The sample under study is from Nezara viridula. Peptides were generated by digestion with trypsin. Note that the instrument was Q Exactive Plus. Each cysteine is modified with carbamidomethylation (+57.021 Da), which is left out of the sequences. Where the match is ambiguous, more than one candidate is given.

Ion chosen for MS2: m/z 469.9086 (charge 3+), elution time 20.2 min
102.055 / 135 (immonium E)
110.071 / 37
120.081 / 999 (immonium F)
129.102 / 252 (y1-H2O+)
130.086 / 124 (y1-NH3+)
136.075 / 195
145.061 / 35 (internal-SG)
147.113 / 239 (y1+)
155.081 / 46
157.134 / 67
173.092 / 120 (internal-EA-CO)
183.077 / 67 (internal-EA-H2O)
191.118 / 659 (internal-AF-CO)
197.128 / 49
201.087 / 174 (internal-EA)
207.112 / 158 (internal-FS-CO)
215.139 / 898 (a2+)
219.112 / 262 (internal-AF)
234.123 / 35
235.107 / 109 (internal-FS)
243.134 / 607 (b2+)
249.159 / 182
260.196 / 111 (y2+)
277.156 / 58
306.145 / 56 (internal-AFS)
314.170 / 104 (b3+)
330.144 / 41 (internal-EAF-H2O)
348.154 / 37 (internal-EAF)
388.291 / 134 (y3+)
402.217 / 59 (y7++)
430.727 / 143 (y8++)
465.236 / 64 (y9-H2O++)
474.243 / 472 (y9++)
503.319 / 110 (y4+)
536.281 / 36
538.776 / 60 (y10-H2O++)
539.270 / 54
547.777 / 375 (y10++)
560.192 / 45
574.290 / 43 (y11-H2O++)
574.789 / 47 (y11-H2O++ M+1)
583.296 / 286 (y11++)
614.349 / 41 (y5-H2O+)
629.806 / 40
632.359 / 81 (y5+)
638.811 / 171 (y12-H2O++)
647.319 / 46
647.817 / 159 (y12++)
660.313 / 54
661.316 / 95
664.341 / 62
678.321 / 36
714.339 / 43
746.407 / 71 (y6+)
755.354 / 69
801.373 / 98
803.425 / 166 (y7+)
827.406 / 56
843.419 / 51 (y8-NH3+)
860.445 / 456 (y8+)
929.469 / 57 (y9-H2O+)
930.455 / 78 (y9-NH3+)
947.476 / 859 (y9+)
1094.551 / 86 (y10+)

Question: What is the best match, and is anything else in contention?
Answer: IEAFSGGNEDKLK
Assignment confidence: secure, 99%

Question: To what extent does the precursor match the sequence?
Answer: The error is -0.1 ppm, given a calculated m/z of 469.9087.

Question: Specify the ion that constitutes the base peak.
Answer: The signal at m/z 120.081 is annotated immonium F: the immonium ion of phenylalanine.

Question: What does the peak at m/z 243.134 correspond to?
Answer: m/z 243.134 represents b2+, namely the first 2 residues (IE), charge 1+.